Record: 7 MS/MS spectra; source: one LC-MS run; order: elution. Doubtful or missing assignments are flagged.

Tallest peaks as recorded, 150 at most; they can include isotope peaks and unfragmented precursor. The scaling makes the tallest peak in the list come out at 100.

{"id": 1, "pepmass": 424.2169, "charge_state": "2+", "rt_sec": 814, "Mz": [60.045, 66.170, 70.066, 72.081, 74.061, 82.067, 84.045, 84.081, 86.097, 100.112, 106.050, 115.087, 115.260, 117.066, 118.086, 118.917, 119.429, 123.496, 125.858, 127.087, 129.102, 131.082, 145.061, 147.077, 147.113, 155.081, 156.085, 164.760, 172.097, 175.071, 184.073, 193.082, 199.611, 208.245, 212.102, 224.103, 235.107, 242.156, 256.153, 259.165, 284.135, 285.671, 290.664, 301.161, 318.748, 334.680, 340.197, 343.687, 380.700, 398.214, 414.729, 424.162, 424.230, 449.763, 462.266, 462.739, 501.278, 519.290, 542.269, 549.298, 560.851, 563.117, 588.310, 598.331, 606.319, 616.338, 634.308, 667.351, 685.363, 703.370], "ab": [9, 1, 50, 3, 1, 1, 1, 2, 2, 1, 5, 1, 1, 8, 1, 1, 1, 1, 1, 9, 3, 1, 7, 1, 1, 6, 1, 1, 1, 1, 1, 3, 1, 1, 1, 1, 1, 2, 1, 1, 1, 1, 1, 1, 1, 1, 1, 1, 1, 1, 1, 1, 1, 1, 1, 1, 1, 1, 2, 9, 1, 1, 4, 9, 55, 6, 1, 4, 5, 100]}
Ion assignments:
106.050 y1 +S
193.082 y2 +S
462.266 y4 +RI
549.298 y5 +S
606.319 y6 +G
703.370 y7 +P
380.700 y8(2+) +G
145.061 b2 +SG
542.269 b6
175.071 y2-H2O
588.310 y6-H2O
685.363 y7-H2O
224.103 b3-H2O
60.045 a1
117.066 a2
127.087 internal-GP-CO
155.081 internal-GP
212.102 internal-GPG
301.161 internal-GSR
398.214 internal-PGSR
598.331 internal-PGSRIS
70.066 immonium P
86.097 immonium L/I
156.085 internal-GP M+1
Suggested sequence: SGPGSRISS
Estimated confidence: 0.98
Other candidates: n/a
Calculated mass: 846.4195 Da | Precursor error: -0.4 ppm | Organism: Homo sapiens | Residues the ladder does not order: none

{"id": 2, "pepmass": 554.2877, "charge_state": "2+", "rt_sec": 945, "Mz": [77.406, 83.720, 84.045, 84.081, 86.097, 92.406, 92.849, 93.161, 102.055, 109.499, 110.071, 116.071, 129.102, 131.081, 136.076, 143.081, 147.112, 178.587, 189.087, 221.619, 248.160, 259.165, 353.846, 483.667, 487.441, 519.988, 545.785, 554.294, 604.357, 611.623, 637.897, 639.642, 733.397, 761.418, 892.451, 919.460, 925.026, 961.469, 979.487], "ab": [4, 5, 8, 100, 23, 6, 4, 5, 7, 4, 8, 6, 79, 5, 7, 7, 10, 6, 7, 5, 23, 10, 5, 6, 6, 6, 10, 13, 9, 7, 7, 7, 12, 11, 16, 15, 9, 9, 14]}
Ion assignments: none made
Suggested sequence: unidentified

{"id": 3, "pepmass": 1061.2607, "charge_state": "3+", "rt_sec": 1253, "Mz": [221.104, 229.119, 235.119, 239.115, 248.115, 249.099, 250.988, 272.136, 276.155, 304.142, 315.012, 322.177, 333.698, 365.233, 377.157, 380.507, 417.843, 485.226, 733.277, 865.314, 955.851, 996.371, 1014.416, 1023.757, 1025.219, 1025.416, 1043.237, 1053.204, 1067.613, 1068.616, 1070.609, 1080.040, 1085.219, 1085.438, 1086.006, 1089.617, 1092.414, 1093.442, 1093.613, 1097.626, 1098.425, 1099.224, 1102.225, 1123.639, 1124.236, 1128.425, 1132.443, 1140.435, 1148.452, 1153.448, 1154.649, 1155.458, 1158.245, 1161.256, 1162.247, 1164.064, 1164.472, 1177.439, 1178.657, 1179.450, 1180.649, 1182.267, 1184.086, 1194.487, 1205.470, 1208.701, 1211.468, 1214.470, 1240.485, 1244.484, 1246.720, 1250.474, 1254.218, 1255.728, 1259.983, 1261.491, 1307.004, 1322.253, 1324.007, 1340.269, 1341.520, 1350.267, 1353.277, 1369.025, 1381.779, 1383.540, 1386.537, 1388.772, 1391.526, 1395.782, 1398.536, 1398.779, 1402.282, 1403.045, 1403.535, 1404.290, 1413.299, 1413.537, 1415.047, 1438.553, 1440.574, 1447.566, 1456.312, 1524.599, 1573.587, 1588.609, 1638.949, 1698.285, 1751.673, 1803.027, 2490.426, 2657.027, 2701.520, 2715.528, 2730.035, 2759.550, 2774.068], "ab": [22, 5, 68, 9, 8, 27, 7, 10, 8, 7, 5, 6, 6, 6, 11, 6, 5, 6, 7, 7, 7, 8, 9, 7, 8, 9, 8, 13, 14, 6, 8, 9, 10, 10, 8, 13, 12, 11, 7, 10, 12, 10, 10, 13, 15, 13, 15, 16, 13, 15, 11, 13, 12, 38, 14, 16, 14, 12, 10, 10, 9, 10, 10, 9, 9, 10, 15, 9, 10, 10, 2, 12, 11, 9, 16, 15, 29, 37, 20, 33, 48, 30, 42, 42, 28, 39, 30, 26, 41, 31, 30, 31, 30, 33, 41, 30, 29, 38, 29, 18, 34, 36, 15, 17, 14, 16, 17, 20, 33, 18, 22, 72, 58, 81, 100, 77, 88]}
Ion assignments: none made
Suggested sequence: no confident match

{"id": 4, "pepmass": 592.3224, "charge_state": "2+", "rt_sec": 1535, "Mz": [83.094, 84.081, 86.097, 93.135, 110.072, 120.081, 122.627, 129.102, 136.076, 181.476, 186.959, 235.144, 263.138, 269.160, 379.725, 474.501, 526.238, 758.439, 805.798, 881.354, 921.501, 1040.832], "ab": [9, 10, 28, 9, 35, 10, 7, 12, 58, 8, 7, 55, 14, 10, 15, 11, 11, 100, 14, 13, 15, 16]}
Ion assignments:
269.160 y2 +HL
758.439 y6
379.725 y6(2+)
921.501 y7 +Y
263.138 b2 +VY
235.144 a2
86.097 immonium L/I
110.072 immonium H
136.076 immonium Y
Suggested sequence: VYYPVRHHL
Estimated confidence: 0.80
Other candidates: n/a

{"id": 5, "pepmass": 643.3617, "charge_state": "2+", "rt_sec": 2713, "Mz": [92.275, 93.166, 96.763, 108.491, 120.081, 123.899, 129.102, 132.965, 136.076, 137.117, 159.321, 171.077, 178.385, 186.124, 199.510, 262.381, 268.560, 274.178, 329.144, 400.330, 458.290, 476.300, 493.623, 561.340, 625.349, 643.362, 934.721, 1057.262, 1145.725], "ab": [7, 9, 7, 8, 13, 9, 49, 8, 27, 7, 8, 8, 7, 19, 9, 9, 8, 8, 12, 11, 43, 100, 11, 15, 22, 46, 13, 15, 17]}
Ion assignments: none made
Suggested sequence: unassigned

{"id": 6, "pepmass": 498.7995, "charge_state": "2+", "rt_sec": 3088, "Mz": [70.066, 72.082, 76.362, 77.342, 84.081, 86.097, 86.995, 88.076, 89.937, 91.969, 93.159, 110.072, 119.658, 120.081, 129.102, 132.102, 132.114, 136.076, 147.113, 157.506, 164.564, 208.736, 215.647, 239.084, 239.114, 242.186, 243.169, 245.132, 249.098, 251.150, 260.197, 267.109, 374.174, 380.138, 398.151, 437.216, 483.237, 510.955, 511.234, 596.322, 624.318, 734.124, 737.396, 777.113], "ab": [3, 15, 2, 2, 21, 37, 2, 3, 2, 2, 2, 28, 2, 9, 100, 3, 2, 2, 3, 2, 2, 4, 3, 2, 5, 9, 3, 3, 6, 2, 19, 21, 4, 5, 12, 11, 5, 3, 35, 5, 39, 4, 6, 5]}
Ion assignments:
132.102 y1 +L
260.197 y2 +K
267.109 b2 +HE
398.151 b3 +M
511.234 b4 +I
624.318 b5 +I
737.396 b6 +L
242.186 y2-H2O
243.169 y2-NH3
249.098 b2-H2O
380.138 b3-H2O
239.114 a2
483.237 a4
596.322 a5
245.132 internal-MI
374.174 internal-EMI
84.081 immonium K-NH3
86.097 immonium L/I
110.072 immonium H
Suggested sequence: HEMIILKL
Estimated confidence: 0.95
Other candidates: n/a
Calculated mass: 995.5838 Da | Precursor error: +0.7 ppm | Organism: Homo sapiens | Residues the ladder does not order: H1-E2

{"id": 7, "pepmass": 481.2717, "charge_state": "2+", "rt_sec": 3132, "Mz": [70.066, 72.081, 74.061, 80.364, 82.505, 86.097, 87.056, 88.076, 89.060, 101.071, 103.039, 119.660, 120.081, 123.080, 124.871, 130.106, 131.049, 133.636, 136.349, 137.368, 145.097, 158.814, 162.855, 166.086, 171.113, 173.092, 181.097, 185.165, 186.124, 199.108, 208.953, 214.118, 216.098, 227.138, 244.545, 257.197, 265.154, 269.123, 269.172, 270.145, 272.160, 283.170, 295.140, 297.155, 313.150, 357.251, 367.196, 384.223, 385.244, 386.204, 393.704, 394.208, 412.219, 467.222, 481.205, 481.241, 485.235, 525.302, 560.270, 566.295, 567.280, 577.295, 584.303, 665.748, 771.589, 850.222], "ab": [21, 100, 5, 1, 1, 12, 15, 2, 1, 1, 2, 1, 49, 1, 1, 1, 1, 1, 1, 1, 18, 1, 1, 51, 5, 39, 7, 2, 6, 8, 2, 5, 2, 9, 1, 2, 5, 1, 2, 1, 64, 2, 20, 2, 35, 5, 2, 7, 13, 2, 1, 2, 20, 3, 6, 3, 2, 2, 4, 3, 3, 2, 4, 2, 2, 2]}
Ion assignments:
166.086 y1 +F
265.154 y2 +V
577.295 y5 +PTN
173.092 b2 +TA
272.160 b3 +V
385.244 b4 +I
560.270 y5-NH3
74.061 a1
145.097 a2
357.251 a4
171.113 internal-AV
181.097 internal-PT-H2O
186.124 internal-NV-CO
199.108 internal-PT
214.118 internal-NV
216.098 internal-TN
295.140 internal-PTN-H2O
313.150 internal-PTN
412.219 internal-PTNV
70.066 immonium P
72.081 immonium V
86.097 immonium L/I
87.056 immonium N
120.081 immonium F
Suggested sequence: TAVIPTNVF
Estimated confidence: 0.75
Other candidates: n/a

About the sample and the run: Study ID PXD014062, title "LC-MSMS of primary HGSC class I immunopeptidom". The sample material stems from Homo sapiens. Recorded for this sample: material: ovarian tumor tissue; clinical group: high-grade serous ovarian carcinoma; extract: MHC class I immunoprecipitated peptides (W6/32). No digest: the peptides were measured without adding a protease. Spectra were acquired on Q Exactive HF.